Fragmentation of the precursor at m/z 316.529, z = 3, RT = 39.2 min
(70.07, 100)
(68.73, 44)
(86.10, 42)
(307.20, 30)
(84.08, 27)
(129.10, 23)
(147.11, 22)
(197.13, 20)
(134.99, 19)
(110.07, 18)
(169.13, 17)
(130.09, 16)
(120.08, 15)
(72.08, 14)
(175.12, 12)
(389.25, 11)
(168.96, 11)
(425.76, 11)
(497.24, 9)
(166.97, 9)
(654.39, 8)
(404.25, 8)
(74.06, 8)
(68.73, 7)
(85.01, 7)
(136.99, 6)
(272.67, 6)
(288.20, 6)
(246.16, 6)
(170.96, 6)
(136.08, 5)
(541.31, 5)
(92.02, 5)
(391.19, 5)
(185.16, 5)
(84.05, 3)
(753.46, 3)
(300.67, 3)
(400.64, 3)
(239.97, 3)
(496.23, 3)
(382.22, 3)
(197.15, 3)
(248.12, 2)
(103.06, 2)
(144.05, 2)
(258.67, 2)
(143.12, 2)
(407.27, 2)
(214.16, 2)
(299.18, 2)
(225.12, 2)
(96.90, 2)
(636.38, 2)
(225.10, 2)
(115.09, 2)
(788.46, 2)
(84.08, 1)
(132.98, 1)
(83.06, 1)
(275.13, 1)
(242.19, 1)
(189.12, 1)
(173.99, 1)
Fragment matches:
y1 147.11
y1²⁺ 74.06
y4 404.25
y5 541.31
y6 654.39
y7 753.46
y8²⁺ 425.76
b4 407.27
b5²⁺ 272.67
y1-H2O 129.10
y1-NH3 130.09
y2-H2O 242.19
y6-H2O 636.38
b4-H2O 389.25
PV-CO internal 169.13
PV internal 197.13
imm(P) 70.07
imm(V) 72.08
imm(K-NH3) 84.08
imm(L/I) 86.10
imm(H) 110.07
Top candidate: PPVIHSGIK, 99%
Modified residues: none
Calculated monoisotopic mass: 946.5600 Da
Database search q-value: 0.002
Species: Mus musculus
Residues the ladder does not order: S6-I8

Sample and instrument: This sample is of Mus musculus origin. Proteolysis was carried out with trypsin. The spectra come from Q Exactive, and fragmentation was by HCD.